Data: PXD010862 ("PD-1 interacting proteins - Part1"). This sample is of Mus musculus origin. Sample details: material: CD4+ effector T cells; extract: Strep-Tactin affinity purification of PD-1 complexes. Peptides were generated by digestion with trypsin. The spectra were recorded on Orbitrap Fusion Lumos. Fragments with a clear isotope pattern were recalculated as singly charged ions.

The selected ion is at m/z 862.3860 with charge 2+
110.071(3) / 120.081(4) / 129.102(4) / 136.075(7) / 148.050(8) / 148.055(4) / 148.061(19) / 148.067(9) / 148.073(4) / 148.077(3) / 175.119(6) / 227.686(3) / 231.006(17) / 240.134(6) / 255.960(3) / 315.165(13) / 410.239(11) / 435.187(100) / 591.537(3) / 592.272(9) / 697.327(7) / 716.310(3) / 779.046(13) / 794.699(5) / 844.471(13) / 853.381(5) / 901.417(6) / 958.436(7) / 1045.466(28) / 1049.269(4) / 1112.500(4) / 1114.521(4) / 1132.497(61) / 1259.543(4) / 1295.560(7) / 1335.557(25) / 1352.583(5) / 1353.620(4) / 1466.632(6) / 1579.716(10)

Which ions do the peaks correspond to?
120.081 is F immonium, 136.075 is Y immonium, 175.119 is y_1, 240.134 is b_3-H2O, 315.165 is b_4, 592.272 is b_7, 697.327 is y_7, 853.381 is p-H2O 2+, 901.417 is y_9, 958.436 is y_10, 1045.466 is y_11, 1132.497 is y_12, 1295.560 is y_13, 1335.557 is y_14-NH3, 1352.583 is y_14, 1466.632 is y_16, 1579.716 is y_17

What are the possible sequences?
GSLGGGYSSGGFSGGSFSR
Chance of being right: 99%

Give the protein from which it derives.
Keratin, type I cytoskeletal 10 (Krt10, P02535), residues 33 to 51.

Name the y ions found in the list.
y1, y7, y9, y10, y11, y12, y13, y14, y16 and y17.